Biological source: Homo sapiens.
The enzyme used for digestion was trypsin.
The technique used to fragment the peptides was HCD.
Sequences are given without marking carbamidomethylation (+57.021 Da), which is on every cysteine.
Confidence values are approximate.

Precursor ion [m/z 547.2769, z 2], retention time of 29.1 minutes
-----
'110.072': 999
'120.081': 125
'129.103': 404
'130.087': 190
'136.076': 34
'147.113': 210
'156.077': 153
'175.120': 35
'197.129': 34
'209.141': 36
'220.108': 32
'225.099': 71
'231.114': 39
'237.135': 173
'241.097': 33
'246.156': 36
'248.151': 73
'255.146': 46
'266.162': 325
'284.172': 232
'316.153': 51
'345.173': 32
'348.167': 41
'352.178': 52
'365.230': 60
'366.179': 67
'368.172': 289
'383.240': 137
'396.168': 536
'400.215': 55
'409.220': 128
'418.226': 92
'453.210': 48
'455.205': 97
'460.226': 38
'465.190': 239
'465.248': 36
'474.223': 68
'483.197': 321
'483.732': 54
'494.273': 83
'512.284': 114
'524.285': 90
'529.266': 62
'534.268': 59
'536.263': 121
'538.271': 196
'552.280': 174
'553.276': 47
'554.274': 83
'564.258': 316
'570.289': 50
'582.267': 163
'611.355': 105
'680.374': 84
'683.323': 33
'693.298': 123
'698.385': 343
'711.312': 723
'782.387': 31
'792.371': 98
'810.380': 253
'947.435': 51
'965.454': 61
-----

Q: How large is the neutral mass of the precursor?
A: Applying (m/z − 1.00728) × 2 yields 1092.539 Da.

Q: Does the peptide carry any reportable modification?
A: Yes, namely cyclisation to pyroglutamate on the N-terminus.

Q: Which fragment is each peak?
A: 147.113 (y1 +K), 284.172 (y2 +H), 383.240 (y3 +V), 512.284 (y4 +E), 611.355 (y5 +V), 698.385 (y6 +S), 418.226 (y7(2+) +H), 396.168 (b3 +(pyro)-QFH), 483.197 (b4 +S), 582.267 (b5 +V), 711.312 (b6 +E), 810.380 (b7 +V), 947.435 (b8 +H), 474.223 (b8(2+)), 129.103 (y1-18), 130.087 (y1-17), 266.162 (y2-18), 365.230 (y3-18), 494.273 (y4-18), 680.374 (y6-18), 409.220 (y7-18(2+)), 241.097 (b2-18), 465.190 (b4-18), 564.258 (b5-18), 693.298 (b6-18), 792.371 (b7-18), 231.114 (a2), 368.172 (a3), 455.205 (a4), 554.274 (a5), 782.387 (a7), 538.271 (parent-18(2+)), 209.141 (int VH-28), 225.099 (int HS), 237.135 (int VH), 316.153 (int SVE), 348.167 (int EVH-18), 366.179 (int EVH), 453.210 (int HSVE), 465.248 (int VEVH), 110.072 (imm H), 120.081 (imm F)

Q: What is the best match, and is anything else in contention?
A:
1) (pyro)-QFHSVEVHK (0.99)